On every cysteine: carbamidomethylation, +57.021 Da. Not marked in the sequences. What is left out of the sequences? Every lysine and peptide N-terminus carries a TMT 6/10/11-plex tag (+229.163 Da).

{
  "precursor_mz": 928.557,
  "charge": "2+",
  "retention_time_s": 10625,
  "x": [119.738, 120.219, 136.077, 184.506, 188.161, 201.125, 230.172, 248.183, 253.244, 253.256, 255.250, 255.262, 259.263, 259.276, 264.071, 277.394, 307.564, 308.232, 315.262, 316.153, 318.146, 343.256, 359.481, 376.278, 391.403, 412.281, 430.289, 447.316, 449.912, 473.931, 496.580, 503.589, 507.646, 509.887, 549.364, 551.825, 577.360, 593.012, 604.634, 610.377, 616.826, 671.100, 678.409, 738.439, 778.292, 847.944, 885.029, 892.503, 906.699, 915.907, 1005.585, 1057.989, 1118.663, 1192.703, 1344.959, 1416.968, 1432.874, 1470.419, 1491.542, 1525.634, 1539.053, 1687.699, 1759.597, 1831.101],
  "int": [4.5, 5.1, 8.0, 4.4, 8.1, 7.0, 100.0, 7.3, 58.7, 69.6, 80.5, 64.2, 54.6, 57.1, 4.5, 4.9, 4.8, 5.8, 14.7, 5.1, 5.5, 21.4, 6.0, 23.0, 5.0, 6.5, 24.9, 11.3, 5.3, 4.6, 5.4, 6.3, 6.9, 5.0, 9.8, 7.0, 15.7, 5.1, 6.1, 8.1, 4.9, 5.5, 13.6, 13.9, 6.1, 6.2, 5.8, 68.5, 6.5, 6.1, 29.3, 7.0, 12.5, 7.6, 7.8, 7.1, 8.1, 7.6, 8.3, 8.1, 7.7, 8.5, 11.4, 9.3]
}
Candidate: LSFTVDLIQYAK
Confidence in the match: secure
Not ruled out: none
Mods: only the fixed ones | Molecular formula: C82[13C]8H144N16[15N]2O23 | Backbone bonds with an ion: 10 of 11 | Protein: Perilipin-2 (MGAL_10B009849, A0A8B6C3Q2) | Species: Mytilus galloprovincialis | Measured neutral mass: 1855.099 Da | Stretches of unproven order: V5-D6
Fragment matches:
imm(Y): 136.077
cleaved tag: 230.172
a1: 315.262
internal TVD: 316.153
b1: 343.256
y1: 376.278
b2-H2O: 412.281
b2: 430.289
y2: 447.316
a3: 549.364
b3: 577.360
y3: 610.377
b4: 678.409
y4: 738.439
b6: 892.503
b7: 1005.585
b8: 1118.663

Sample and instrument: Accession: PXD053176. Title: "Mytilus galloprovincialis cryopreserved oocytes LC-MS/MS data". The sample originates from Mytilus galloprovincialis. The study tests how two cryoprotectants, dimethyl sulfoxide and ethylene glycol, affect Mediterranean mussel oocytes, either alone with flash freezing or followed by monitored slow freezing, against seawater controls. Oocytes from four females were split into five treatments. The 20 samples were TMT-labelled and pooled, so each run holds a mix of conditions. Proteins were cut into peptides with trypsin. Instrument for these spectra: LTQ Orbitrap Elite.